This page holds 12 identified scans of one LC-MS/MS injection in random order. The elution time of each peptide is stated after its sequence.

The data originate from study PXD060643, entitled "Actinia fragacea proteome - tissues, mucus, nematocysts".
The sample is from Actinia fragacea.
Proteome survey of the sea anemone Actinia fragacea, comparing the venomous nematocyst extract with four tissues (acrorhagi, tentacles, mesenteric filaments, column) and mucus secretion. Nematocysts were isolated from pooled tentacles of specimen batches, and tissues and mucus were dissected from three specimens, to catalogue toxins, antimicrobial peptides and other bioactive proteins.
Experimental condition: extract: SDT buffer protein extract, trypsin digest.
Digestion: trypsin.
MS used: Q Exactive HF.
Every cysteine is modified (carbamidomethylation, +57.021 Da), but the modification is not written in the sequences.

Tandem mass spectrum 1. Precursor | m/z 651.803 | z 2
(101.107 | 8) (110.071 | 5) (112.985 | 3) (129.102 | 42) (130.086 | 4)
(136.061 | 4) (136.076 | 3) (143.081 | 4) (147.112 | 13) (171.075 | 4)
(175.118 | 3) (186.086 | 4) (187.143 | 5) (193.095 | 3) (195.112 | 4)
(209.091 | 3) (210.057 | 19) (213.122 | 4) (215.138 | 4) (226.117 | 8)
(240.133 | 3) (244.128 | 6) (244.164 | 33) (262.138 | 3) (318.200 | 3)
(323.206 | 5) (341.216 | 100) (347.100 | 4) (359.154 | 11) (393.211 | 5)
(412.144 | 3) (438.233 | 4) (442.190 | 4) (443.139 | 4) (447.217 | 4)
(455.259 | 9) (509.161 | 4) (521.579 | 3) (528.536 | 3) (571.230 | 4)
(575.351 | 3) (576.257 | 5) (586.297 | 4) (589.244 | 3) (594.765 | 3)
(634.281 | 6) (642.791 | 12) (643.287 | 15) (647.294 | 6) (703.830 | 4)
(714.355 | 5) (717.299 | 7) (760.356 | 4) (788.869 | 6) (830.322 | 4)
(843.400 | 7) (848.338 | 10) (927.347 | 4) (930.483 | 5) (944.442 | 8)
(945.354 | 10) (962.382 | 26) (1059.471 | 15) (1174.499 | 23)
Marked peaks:
ion	m/z
y(1)	147.112
y(2)	244.164
y(3)	341.216
y(4)	455.259
y(5)	586.297
y(6)	714.355
y(7)	843.400
y(8)	944.442
y(9)	1059.471
y(10)	1174.499
b(2)	244.128
b(3)	359.154
b(5)	589.244
b(6)	717.299
b(7)	848.338
b(8)	962.382
y(1)-H2O	129.102
y(1)-NH3	130.086
y(3)-H2O	323.206
y(4)-NH3	438.233
b(2)-H2O	226.117
b(4)-H2O	442.190
b(5)-H2O	571.230
b(7)-H2O	830.322
b(8)-NH3	945.354
a(1)	101.107
parent-H2O++	642.791
parent-NH3++	643.287
internal PP	195.112
What it could be:
- KDDTEQMNPPK - 99%
RT (min): 10.1

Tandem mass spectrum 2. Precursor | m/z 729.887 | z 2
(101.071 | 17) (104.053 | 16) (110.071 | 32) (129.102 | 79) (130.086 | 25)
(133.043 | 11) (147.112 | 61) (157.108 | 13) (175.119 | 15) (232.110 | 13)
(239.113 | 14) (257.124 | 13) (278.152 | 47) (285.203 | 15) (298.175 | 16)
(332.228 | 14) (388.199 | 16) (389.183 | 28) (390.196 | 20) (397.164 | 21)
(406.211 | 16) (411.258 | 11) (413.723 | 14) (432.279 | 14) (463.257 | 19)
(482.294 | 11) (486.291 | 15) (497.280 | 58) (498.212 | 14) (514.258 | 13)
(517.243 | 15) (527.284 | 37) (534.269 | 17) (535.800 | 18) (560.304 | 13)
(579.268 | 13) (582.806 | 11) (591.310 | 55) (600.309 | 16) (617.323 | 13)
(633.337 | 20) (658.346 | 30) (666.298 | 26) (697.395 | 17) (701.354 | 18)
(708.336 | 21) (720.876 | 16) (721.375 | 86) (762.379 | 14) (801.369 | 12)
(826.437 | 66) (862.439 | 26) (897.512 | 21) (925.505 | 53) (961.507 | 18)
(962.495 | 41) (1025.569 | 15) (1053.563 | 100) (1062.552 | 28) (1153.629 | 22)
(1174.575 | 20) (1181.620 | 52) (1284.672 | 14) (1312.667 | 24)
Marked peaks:
ion	m/z
y(1)	147.112
y(2)	278.152
y(3)	406.211
y(4)	534.269
y(5)	633.337
y(6)	762.379
y(8)	962.495
y(10)	1174.575
b(2)	285.203
b(4)	497.280
b(6)	697.395
b(7)	826.437
b(7)++	413.723
b(8)	925.505
b(8)++	463.257
b(9)	1053.563
b(9)++	527.284
b(10)	1181.620
b(10)++	591.310
b(11)	1312.667
y(1)-H2O	129.102
y(1)-NH3	130.086
y(3)-H2O	388.199
y(3)-NH3	389.183
y(4)-NH3	517.243
b(10)-NH3++	582.806
a(8)	897.512
a(9)	1025.569
a(10)	1153.629
a(11)	1284.672
parent-H2O++	720.876
parent-NH3++	721.375
internal QQ	257.124
imm(Q)	101.071
imm(M)	104.053
What it could be:
- RKPDSIEVQQMK - 99%
RT (min): 13.7

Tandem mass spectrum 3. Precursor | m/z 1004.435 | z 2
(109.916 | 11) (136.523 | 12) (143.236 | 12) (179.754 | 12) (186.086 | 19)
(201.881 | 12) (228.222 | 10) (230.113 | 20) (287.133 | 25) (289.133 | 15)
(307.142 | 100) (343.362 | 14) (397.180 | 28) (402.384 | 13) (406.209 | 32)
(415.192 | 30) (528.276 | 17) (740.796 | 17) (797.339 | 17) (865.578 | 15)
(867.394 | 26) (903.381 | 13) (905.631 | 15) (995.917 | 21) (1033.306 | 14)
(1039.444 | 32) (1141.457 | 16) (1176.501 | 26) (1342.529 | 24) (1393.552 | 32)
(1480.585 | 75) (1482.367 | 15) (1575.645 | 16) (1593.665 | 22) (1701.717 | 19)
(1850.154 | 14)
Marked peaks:
ion	m/z
y(2)	307.142
y(3)	406.209
y(8)	867.394
y(10)	1039.444
y(11)	1176.501
y(13)	1393.552
y(14)	1480.585
y(14)++	740.796
y(15)	1593.665
y(15)++	797.339
b(2)	186.086
b(3)	287.133
b(4)	415.192
b(5)	528.276
b(11)	1141.457
b(14)	1342.529
b(17)	1701.717
y(2)-H2O	289.133
y(15)-H2O	1575.645
y(17)-NH3++	903.381
b(4)-H2O	397.180
parent-NH3++	995.917
internal TQ	230.113
What it could be:
- ANTQISGCHGDSGGPYVCK - 99%
RT (min): 18.1

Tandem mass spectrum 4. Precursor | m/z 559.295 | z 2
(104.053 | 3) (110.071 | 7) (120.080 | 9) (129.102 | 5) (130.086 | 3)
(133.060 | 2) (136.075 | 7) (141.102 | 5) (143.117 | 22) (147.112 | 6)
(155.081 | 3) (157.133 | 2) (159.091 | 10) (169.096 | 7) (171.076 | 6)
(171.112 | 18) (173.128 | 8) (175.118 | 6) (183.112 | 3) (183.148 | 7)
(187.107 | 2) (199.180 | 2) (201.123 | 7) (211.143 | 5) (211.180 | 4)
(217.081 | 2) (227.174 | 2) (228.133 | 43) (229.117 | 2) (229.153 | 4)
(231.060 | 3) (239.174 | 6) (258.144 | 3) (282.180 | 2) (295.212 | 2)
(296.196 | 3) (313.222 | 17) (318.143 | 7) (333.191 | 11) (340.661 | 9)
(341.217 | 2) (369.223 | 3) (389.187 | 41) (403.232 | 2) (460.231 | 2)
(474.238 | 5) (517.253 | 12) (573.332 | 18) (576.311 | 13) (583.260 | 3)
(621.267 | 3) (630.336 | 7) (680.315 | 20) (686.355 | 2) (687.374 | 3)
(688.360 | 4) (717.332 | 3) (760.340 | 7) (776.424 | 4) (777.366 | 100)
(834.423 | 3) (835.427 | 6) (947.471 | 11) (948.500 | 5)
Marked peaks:
ion	m/z
y(1)	175.118
y(4)	583.260
y(5)	680.315
y(5)++	340.661
y(6)	777.366
y(6)++	389.187
y(8)	947.471
y(8)++	474.238
b(2)	171.112
b(3)	228.133
b(4)	341.217
y(6)-NH3	760.340
a(2)	143.117
a(4)	313.222
internal LP-CO	183.148
internal LP	211.143
imm(F)	120.080
What it could be:
- GLGLPPFCTR - 99%
RT (min): 51.2

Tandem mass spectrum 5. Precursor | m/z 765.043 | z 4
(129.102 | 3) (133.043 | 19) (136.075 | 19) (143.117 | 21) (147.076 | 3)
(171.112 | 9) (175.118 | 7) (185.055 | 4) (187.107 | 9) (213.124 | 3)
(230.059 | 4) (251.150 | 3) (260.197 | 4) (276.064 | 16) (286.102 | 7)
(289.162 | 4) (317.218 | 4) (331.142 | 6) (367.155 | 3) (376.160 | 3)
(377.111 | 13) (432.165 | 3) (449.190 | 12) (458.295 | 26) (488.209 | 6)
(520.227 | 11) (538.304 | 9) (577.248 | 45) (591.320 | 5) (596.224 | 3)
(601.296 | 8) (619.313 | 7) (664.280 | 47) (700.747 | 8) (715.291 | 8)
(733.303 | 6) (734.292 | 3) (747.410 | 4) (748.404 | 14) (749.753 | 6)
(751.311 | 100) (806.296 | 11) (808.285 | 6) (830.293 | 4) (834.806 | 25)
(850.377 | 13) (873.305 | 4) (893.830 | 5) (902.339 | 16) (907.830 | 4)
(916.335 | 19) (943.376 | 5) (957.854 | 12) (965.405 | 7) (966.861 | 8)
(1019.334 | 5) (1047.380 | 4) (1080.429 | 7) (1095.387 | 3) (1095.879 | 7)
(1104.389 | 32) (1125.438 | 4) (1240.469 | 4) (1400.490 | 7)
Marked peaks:
ion	m/z
y(1)	175.118
y(2)	289.162
y(3)	449.190
y(4)	520.227
y(5)	577.248
y(6)	664.280
y(7)	751.311
y(7)++	376.160
y(8)	850.377
y(9)	965.405
y(10)	1125.438
b(2)	171.112
b(3)	331.142
b(7)	830.293
b(8)	943.376
b(9)	1080.429
b(10)	1240.469
b(11)	1400.490
b(11)++	700.747
b(13)++	806.296
b(14)++	834.806
b(15)++	916.335
b(16)++	966.861
b(18)++	1104.389
y(3)-NH3	432.165
y(7)-H2O	733.303
y(7)-NH3	734.292
y(7)-H2O++	367.155
b(15)-NH3++	907.830
b(16)-H2O++	957.854
b(18)-H2O++	1095.387
b(18)-NH3++	1095.879
a(2)	143.117
internal VS	187.107
internal HI	251.150
internal CD	276.064
internal TCD	377.111
imm(C(cam))	133.043
imm(Y)	136.075
What it could be:
- AVCCSDHIHCCPNGYTCDVSSGACNR - 99%
RT (min): 24.1

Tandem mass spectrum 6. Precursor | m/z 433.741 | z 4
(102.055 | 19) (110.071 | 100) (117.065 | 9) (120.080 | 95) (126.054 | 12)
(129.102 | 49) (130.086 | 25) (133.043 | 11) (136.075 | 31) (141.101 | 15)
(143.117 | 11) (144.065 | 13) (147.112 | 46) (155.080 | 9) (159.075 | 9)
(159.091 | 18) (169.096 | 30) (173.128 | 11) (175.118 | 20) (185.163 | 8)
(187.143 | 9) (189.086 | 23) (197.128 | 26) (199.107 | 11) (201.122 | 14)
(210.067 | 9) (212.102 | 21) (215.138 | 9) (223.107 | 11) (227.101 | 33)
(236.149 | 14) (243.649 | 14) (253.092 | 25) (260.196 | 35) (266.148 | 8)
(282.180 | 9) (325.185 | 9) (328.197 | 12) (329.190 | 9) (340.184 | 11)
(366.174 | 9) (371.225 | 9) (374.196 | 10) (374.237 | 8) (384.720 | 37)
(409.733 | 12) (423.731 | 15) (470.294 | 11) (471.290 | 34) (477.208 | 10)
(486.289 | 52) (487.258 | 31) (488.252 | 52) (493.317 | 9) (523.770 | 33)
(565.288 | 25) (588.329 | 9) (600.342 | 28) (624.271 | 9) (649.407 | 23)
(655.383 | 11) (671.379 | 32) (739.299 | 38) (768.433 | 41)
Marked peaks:
ion	m/z
y(1)	147.112
y(2)	260.196
y(4)	486.289
y(4)++	243.649
b(2)	253.092
b(3)	366.174
b(7)++	374.196
b(8)++	423.731
b(9)++	488.252
b(10)++	523.770
y(1)-H2O	129.102
y(1)-NH3	130.086
y(3)-H2O	371.225
b(11)-H2O++	565.288
internal PGAV	325.185
internal PEI	340.184
imm(E)	102.055
imm(H)	110.071
What it could be:
- HDLRPGAVEATVPEIK - 99%
RT (min): 33.7

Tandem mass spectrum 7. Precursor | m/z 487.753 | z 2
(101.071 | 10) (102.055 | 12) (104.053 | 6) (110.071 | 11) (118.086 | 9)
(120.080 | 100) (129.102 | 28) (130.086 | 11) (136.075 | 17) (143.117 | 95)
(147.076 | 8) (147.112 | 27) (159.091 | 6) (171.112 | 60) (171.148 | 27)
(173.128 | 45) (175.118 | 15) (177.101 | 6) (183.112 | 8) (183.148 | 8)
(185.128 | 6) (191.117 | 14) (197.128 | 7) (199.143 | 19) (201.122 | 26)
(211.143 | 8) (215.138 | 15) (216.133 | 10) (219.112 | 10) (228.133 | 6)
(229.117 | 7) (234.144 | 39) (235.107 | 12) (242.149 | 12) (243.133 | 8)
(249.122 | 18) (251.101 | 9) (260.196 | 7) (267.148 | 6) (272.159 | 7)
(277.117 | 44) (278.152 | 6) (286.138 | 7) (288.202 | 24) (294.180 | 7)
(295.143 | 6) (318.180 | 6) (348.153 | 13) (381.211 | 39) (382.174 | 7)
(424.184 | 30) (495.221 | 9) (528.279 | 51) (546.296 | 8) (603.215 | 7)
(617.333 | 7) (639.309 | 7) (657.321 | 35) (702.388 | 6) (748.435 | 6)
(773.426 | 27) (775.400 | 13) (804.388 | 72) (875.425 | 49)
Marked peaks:
ion	m/z
y(1)	147.112
y(2)	234.144
y(3)	381.211
y(4)	528.279
y(5)	657.321
y(6)	804.388
y(7)	875.425
b(2)	171.112
b(3)	318.180
y(1)-H2O	129.102
y(1)-NH3	130.086
y(2)-H2O	216.133
y(5)-H2O	639.309
a(2)	143.117
internal AF-CO	191.117
internal AF	219.112
internal FS	235.107
internal FE-CO	249.122
internal FF-CO	267.148
internal FE	277.117
internal FF	295.143
internal AFE	348.153
internal FFS	382.174
internal FEF	424.184
internal AFEF	495.221
imm(E)	102.055
imm(F)	120.080
What it could be:
- VAFEFFSK - 99%
RT (min): 53.7

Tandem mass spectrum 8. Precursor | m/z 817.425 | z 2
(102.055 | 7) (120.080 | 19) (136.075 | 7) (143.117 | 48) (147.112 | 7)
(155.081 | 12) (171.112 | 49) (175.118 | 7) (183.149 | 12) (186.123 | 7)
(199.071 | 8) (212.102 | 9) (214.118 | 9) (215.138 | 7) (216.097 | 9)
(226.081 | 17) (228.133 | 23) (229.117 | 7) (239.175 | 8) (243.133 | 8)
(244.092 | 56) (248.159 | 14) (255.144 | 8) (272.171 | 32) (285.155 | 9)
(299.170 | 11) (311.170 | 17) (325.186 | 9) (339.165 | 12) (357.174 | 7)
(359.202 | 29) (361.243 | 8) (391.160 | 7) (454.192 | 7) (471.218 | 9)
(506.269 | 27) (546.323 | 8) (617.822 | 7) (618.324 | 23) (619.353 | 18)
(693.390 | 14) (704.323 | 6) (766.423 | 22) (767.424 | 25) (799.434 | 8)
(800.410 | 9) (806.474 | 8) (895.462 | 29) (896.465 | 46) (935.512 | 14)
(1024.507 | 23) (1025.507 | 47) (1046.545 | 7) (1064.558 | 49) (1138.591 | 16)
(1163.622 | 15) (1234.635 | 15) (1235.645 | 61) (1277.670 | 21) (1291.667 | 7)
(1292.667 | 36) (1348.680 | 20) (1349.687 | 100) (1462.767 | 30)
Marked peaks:
ion	m/z
y(1)	147.112
y(2)	248.159
y(3)	361.243
y(5)	546.323
y(6)	693.390
y(7)	806.474
y(8)	935.512
y(9)	1064.558
y(10)	1163.622
y(11)	1277.670
b(2)	244.092
b(3)	357.174
b(4)	471.218
y(9)-H2O	1046.545
b(2)-H2O	226.081
b(3)-H2O	339.165
b(4)-NH3	454.192
a(1)	102.055
a(2)	216.097
internal NAI	299.170
imm(F)	120.080
What it could be:
- ENINVEEIFNAITK - 99%
RT (min): 75.0

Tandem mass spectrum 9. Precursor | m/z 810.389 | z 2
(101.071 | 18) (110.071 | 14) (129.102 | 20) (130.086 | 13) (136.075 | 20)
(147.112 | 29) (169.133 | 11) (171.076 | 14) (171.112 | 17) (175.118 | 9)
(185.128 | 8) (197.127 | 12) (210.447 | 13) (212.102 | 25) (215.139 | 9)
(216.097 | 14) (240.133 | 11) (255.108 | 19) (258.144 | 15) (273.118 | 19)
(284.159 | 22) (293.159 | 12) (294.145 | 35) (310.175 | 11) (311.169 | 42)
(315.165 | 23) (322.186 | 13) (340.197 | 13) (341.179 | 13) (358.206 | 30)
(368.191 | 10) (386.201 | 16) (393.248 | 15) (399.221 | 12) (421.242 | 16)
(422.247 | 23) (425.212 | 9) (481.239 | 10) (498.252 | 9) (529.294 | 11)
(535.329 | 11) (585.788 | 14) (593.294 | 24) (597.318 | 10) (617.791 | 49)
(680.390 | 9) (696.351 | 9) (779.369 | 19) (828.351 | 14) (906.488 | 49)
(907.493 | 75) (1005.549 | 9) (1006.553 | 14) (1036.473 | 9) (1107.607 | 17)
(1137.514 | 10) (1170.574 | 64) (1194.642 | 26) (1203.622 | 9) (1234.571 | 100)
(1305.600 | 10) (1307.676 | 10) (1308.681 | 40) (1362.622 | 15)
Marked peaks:
ion	m/z
y(1)	147.112
y(2)	294.145
y(5)	593.294
y(6)	779.369
y(8)	1036.473
y(9)	1137.514
y(10)	1234.571
y(10)++	617.791
y(11)	1305.600
y(12)	1362.622
b(3)	258.144
b(4)	315.165
b(5)	386.201
y(1)-H2O	129.102
y(1)-NH3	130.086
y(5)-CH4SO	529.294
y(10)-CH4SO	1170.574
y(10)-CH4SO++	585.788
b(3)-H2O	240.133
b(5)-H2O	368.191
a(5)	358.206
imm(Q)	101.071
What it could be:
- SGIGAPTEQWGEIM[Oxidation]K - 99%
RT (min): 44.2

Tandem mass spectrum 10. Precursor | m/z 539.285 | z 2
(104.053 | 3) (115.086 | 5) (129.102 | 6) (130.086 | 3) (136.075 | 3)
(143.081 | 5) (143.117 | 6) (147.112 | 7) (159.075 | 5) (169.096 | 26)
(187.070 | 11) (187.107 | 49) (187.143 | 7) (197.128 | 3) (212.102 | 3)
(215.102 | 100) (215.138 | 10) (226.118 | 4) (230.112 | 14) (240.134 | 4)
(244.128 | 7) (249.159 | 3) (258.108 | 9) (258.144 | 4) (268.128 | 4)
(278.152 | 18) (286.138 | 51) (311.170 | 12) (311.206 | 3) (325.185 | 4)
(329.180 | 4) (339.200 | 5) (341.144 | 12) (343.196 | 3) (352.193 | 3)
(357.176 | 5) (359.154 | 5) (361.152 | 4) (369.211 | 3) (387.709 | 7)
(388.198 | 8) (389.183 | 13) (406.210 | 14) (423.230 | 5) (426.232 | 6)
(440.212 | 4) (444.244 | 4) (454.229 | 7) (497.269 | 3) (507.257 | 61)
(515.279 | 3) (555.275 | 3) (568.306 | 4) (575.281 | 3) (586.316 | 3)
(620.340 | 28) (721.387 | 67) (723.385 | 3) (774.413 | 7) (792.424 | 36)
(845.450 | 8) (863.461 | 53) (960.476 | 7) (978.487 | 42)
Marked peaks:
ion	m/z
y(1)	147.112
y(2)	278.152
y(3)	406.210
y(4)	507.257
y(5)	620.340
y(6)	721.387
y(7)	792.424
y(8)	863.461
y(9)	978.487
b(2)	215.102
b(3)	286.138
b(4)	357.176
y(1)-H2O	129.102
y(1)-NH3	130.086
y(3)-H2O	388.198
y(3)-NH3	389.183
y(6)-H2O++	352.193
y(7)-H2O	774.413
y(7)-H2O++	387.709
y(8)-H2O	845.450
y(8)-H2O++	423.230
y(9)-H2O	960.476
b(3)-H2O	268.128
b(5)-H2O	440.212
a(2)	187.107
a(3)	258.144
a(4)	329.180
internal AA-CO	115.086
internal AA	143.081
internal DA-CO	159.075
internal DA	187.070
internal TI-CO	187.143
internal TI-H2O	197.128
internal TQ-H2O	212.102
internal TI	215.138
internal AAT-H2O	226.118
internal TQ	230.112
internal AAT	244.128
internal DAA	258.108
internal ITQ-H2O	325.185
internal ITQ	343.196
internal DAAT	359.154
internal TQM	361.152
internal TITQ	444.244
imm(M)	104.053
What it could be:
- VDAATITQMK - 99%
RT (min): 31.0

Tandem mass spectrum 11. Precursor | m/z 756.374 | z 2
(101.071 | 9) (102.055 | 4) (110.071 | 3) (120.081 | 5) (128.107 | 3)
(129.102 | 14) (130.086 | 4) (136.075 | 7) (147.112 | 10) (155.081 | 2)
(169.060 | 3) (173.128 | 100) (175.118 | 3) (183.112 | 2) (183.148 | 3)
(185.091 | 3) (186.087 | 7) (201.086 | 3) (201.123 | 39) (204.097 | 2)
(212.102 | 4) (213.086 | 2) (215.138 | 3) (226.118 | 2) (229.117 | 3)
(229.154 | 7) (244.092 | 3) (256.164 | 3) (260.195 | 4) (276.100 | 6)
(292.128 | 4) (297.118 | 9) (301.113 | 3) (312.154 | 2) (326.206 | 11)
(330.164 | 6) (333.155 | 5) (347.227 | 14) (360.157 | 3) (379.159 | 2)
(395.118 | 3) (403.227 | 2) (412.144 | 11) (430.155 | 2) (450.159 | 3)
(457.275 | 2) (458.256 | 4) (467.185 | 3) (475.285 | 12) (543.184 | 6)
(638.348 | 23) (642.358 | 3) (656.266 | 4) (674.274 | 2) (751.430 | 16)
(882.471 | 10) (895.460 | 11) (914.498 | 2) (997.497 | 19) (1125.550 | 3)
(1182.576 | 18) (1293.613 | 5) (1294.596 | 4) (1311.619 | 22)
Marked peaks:
ion	m/z
y(1)	147.112
y(2)	260.195
y(3)	347.227
y(4)	475.285
y(5)	638.348
y(6)	751.430
y(7)	882.471
y(8)	997.497
y(9)	1125.550
y(10)	1182.576
y(11)	1311.619
b(2)	201.123
b(3)	330.164
y(1)-H2O	129.102
y(1)-NH3	130.086
y(4)-H2O	457.275
y(4)-NH3	458.256
y(11)-H2O	1293.613
y(11)-NH3	1294.596
b(2)-H2O	183.112
b(3)-H2O	312.154
a(2)	173.128
internal GQ	186.087
internal VE	229.117
internal QD	244.092
internal YQ	292.128
internal GQD	301.113
internal DML	360.157
internal YQS	379.159
internal EGQD	430.155
imm(Q)	101.071
imm(E)	102.055
imm(Y)	136.075
What it could be:
- TVEGQDMLYQSLK - 99%
RT (min): 46.1

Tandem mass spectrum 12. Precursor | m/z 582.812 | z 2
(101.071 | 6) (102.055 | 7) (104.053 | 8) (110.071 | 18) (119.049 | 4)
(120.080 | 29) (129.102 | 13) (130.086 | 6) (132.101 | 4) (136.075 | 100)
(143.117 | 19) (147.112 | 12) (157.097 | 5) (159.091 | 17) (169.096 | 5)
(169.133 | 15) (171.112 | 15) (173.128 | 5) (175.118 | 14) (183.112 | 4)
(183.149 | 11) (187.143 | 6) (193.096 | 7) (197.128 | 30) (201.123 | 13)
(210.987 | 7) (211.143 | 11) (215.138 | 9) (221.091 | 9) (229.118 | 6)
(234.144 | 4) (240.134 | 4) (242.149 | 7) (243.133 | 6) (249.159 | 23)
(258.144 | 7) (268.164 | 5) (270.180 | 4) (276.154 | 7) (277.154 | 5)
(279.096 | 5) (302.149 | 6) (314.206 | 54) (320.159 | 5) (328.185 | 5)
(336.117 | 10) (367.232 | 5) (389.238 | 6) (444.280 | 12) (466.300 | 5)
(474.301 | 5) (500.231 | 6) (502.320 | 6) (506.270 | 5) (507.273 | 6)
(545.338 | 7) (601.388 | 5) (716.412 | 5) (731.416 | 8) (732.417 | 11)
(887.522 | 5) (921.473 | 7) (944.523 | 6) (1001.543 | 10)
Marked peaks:
ion	m/z
y(1)	147.112
y(2)	276.154
y(3)	389.238
y(4)	502.320
y(5)	601.388
y(6)	716.412
y(8)	944.523
y(9)	1001.543
b(2)	221.091
b(3)	336.117
y(1)-H2O	129.102
y(1)-NH3	130.086
y(2)-H2O	258.144
a(2)	193.096
internal LDV	328.185
imm(E)	102.055
imm(Y)	136.075
What it could be:
- YGDLDVLIEK - 99%
RT (min): 52.5